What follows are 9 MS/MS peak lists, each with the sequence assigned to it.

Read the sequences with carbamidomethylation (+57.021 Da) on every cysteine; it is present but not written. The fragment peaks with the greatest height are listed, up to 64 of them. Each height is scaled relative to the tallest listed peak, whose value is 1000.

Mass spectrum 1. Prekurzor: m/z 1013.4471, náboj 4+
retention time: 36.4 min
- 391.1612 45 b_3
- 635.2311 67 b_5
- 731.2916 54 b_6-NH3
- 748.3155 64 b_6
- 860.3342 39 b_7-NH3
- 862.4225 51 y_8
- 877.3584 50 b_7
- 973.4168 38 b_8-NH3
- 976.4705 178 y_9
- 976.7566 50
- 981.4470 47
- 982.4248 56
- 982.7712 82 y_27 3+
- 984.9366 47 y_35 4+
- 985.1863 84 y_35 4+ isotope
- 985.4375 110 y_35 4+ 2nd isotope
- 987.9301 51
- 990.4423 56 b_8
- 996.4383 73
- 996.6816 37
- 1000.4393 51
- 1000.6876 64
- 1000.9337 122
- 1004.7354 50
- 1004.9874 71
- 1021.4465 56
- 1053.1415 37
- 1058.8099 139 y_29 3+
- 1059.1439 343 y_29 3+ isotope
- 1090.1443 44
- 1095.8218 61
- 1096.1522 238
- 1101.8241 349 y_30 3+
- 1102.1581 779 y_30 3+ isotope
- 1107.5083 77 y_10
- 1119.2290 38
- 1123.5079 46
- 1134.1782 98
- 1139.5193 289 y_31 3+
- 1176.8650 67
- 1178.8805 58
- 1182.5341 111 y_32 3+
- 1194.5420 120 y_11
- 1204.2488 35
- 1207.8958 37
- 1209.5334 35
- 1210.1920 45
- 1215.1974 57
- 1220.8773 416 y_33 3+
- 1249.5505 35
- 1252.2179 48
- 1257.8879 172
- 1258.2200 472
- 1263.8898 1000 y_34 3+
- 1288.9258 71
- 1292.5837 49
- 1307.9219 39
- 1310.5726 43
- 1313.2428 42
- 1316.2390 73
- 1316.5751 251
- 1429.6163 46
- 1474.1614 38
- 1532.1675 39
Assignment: NFEDEIEIDFTDSNHLAAHSNQSNQSMNNNDLTASK
Confidence in the match: fairly high, 90%

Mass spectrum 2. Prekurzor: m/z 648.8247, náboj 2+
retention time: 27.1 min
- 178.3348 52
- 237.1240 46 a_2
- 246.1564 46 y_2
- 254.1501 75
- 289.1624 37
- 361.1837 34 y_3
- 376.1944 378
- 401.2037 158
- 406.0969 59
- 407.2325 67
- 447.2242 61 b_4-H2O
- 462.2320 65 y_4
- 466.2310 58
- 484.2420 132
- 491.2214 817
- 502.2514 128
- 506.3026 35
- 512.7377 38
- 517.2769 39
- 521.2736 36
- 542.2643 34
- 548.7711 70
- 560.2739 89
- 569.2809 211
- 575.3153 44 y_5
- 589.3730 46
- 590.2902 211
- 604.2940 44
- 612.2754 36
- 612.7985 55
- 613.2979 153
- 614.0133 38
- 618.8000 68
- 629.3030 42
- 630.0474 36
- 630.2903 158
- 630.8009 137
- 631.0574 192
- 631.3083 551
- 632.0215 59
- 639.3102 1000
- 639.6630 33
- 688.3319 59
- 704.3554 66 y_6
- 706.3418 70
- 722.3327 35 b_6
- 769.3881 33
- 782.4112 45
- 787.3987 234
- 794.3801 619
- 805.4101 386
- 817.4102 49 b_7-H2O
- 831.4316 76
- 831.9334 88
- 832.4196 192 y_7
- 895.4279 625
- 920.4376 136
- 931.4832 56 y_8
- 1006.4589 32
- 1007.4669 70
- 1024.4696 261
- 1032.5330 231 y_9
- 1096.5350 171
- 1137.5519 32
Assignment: TYTVQELTDAR
Confidence in the match: fairly high, 90%

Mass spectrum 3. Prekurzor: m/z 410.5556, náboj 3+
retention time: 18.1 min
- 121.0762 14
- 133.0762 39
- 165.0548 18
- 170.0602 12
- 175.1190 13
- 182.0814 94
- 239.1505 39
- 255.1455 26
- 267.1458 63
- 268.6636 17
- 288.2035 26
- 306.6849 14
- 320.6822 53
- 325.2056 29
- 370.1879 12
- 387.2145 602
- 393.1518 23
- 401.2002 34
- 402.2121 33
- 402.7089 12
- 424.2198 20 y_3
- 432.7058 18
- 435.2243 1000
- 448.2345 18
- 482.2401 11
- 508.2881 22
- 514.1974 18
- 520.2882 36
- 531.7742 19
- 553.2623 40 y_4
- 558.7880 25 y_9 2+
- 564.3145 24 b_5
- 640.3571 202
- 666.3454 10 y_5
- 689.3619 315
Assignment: IAHEILEYNK
Confidence in the match: fairly high, 90%

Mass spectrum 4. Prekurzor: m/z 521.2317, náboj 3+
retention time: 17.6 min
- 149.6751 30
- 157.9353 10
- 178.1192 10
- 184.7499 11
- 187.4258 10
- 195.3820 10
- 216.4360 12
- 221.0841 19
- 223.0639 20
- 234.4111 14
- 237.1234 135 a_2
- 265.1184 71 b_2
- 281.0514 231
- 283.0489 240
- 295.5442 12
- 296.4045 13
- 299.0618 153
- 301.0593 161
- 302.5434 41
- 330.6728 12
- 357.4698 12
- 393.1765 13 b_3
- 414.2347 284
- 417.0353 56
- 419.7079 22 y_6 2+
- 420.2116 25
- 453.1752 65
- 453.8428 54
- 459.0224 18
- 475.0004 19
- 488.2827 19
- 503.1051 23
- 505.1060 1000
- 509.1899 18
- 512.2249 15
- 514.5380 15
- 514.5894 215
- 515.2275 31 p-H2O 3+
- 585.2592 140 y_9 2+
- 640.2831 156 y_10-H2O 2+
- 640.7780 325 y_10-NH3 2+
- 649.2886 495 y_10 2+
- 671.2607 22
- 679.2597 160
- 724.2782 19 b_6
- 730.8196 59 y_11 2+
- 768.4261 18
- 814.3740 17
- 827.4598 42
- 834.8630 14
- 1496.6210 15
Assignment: TYQSEDYYIHDK
Confidence in the match: fairly high, 90%

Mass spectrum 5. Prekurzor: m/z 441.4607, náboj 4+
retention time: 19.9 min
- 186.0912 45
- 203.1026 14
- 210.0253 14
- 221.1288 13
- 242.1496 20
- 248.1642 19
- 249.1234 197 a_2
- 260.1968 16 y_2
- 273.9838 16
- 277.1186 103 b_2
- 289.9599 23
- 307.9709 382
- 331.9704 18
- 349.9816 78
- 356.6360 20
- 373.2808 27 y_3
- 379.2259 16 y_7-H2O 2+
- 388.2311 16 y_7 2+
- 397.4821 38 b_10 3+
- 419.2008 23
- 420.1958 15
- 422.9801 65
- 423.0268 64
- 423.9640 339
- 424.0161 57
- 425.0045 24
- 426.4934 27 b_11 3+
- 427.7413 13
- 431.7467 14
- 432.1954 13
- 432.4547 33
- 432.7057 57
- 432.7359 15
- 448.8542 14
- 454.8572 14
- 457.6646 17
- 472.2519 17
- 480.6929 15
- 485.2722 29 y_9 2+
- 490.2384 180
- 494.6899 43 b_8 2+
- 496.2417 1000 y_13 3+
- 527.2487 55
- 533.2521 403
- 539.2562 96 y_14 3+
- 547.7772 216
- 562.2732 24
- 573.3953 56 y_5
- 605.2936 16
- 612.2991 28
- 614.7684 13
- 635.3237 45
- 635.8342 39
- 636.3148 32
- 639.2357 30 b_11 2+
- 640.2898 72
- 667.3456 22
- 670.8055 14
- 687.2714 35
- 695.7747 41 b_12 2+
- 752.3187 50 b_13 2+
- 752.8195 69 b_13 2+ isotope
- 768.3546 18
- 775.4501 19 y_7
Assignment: FEGCYHGHSDSLLIK
Confidence in the match: high, 99%

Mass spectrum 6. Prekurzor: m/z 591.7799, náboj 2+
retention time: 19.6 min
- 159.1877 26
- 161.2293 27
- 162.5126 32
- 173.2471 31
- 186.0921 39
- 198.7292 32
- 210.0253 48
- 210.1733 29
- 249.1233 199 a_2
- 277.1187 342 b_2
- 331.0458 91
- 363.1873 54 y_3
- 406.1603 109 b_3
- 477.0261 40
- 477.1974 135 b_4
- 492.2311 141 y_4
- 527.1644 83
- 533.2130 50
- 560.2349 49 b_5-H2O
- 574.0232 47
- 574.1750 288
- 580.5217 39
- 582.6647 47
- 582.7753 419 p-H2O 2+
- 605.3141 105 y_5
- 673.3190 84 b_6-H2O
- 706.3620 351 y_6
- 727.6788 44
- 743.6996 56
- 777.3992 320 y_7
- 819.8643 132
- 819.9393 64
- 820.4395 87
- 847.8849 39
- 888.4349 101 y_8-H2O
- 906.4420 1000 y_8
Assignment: FEEATIETDK
Confidence in the match: high, 99%

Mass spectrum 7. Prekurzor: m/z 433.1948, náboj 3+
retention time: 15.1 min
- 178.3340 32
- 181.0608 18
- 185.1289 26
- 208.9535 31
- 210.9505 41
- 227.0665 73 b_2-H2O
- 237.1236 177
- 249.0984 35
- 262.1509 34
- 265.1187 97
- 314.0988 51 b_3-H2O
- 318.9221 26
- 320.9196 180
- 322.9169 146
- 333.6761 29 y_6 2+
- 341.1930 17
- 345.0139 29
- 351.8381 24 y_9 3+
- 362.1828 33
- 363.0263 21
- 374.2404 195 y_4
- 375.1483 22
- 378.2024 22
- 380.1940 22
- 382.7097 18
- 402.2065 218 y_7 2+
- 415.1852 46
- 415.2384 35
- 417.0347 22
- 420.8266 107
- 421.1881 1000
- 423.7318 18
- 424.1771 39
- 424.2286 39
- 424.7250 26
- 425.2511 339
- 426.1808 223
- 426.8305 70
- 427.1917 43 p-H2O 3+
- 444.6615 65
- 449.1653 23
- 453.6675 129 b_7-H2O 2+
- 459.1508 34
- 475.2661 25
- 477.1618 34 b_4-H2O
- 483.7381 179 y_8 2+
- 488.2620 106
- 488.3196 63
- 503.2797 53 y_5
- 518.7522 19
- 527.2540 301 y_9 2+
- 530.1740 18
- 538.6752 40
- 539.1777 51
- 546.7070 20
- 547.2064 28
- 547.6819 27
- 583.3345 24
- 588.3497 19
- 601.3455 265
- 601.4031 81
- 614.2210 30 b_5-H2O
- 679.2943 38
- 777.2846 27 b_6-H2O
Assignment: EDSYHYEGGIK
Confidence in the match: high, 99%

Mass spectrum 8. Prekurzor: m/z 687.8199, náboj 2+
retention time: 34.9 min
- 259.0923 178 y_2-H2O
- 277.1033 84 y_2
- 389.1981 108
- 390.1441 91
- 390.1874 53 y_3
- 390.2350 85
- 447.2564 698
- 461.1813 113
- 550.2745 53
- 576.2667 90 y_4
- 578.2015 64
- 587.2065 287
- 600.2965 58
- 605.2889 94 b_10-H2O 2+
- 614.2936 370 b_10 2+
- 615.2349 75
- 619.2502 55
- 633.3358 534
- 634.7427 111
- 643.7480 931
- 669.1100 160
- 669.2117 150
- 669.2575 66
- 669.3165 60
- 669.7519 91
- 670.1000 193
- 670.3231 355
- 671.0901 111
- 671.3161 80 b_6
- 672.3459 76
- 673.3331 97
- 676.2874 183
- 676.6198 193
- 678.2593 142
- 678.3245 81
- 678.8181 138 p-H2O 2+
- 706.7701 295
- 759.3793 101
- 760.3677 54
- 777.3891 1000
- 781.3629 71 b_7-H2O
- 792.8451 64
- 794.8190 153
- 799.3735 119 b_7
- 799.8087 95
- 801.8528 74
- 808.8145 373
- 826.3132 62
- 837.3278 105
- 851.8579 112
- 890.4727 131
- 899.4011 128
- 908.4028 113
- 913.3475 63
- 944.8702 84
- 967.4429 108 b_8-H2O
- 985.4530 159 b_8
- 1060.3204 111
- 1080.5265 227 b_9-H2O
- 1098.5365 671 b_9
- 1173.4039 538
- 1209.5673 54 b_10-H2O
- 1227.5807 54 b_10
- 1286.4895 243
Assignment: EGVFHTQWIEE
Confidence in the match: high, 99%

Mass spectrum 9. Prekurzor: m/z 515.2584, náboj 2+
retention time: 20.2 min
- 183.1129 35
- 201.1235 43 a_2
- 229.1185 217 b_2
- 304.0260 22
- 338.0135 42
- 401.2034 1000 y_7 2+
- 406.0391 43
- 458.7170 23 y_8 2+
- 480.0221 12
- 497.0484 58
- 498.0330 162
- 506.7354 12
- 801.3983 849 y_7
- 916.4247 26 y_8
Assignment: IDPDVEVDK
Confidence in the match: fairly high, 90%

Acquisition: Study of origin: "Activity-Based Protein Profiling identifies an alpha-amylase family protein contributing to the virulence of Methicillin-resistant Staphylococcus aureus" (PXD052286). Source species: Staphylococcus aureus. Conditions of this sample: strain: USA300 JE2; material: cells; medium: tryptic soy agar with 100 mM MgCl2; time: 24 h growth; extract: streptavidin enrichment of probe-labelled proteins. The proteins were cleaved with trypsin. Mass spectrometer: LTQ Orbitrap. Fragmentation method: CID.